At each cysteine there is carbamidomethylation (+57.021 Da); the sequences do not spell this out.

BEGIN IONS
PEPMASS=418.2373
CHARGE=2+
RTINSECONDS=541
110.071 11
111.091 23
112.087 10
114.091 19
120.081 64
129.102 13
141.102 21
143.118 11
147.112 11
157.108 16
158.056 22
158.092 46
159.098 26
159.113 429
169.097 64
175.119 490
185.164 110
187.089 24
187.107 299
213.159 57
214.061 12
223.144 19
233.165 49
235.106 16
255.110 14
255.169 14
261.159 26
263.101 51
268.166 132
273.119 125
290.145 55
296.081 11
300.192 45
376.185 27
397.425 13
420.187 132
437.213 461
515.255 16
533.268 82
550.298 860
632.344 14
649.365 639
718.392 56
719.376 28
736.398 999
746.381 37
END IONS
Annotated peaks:
- imm. R-NH3, 112.087
- imm. F, 120.081
- y1-H2O, 157.108
- y1-NH3, 158.092
- a2, 159.113
- b2-H2O, 169.097
- y1, 175.119
- internal VL-CO, 185.164
- b2, 187.107
- internal VL, 213.159
- internal LF-CO, 233.165
- internal FD-CO, 235.106
- internal LF, 261.159
- internal FD, 263.101
- b3-H2O, 268.166
- y2-NH3, 273.119
- y2, 290.145
- internal SVL, 300.192
- internal LFD, 376.185
- y3-NH3, 420.187
- y3, 437.213
- y4-NH3, 533.268
- y4, 550.298
- y5-NH3, 632.344
- y5, 649.365
- y6-H2O, 718.392
- y6-NH3, 719.376
- y6, 736.398
Possible identities:
1) VSVLFDR | firm, 99%
Chemical formula: C38H62N10O11 | Mass error: +0.1 ppm | Explained intensity: 94% | Cleavages seen: 6 of 6 | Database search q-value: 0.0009 | Stretches of unproven order: none

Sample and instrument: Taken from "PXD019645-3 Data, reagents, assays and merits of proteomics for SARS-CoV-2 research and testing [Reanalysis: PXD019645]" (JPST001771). Sample details: material: cells. The peptides come from proteins digested with trypsin. Instrument: Orbitrap Fusion Lumos.